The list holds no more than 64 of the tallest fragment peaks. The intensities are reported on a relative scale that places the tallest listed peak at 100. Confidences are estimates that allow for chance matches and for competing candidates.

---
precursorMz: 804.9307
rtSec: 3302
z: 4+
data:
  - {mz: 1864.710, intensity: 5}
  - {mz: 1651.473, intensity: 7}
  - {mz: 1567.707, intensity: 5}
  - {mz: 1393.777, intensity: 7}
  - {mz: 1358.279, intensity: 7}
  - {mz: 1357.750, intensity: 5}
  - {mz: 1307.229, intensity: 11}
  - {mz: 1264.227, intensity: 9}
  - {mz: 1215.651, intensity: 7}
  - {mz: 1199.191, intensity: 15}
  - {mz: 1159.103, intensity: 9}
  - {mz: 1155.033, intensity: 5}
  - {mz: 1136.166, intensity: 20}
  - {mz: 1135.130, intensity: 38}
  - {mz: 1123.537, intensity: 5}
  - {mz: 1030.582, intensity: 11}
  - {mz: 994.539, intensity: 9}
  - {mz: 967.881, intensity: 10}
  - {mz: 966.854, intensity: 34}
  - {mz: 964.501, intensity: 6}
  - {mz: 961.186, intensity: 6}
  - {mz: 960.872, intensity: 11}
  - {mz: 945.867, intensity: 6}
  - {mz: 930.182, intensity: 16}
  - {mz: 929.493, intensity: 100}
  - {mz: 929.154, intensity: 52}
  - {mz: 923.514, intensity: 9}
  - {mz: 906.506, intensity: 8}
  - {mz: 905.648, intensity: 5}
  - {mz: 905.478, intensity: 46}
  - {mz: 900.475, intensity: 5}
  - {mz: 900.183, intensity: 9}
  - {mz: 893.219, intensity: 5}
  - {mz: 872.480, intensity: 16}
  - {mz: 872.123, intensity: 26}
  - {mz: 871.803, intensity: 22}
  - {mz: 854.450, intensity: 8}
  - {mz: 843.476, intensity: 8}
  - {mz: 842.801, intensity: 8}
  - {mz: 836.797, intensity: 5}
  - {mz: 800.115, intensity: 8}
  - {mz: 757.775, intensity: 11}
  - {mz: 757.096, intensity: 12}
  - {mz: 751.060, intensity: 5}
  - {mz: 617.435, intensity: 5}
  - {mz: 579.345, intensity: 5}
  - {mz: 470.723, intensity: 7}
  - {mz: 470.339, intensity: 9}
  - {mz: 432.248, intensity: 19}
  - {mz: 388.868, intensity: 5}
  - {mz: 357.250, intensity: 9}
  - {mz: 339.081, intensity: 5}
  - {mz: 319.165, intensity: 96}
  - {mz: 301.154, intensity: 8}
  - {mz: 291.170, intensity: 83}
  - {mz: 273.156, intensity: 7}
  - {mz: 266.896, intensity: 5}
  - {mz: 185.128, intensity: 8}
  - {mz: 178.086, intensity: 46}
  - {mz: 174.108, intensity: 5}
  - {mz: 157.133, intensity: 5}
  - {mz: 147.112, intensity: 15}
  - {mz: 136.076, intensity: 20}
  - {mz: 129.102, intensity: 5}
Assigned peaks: y1 +K = 147.112, y3 +PI = 357.250, y4 +L = 470.339, y16^2+ = 994.539, y19^2+ +PIA = 1135.130, y19^3+ = 757.096, y21^3+ +EQ = 842.801, y22^3+ +S = 871.803, y23^3+ +T = 905.478, y24^3+ +A = 929.154, y25^3+ +I = 966.854, b2 +(ac)-YL = 319.165, b3 +I = 432.248, y1-18 = 129.102, b2-18 = 301.154, a1 = 178.086, a2 = 291.170, int. IA-28 = 157.133, int. IA = 185.128, imm(Y) = 136.076, y24^3+ M+1 = 929.493
Ranking:
#1 (ac)-YLIATSEQPIAALHRDEWLRPEDLPIK (prob. 90%)
Modifications: acetylation on the N-terminus; Chemical formula: C147H230N38O43; Theoretical neutral mass: 3215.6979 Da; Source protein: Serine--tRNA ligase, cytoplasmic (SARS1, P49591); Protein's organism: Homo sapiens; Observed mass: 3215.694 Da; Residues whose order the peaks leave open: Y1-L2, E7-Q8, P9-A11, A12-D23, P25-I26

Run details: Sample source (organism): Homo sapiens. The protease here was trypsin. Method used for fragmentation: HCD.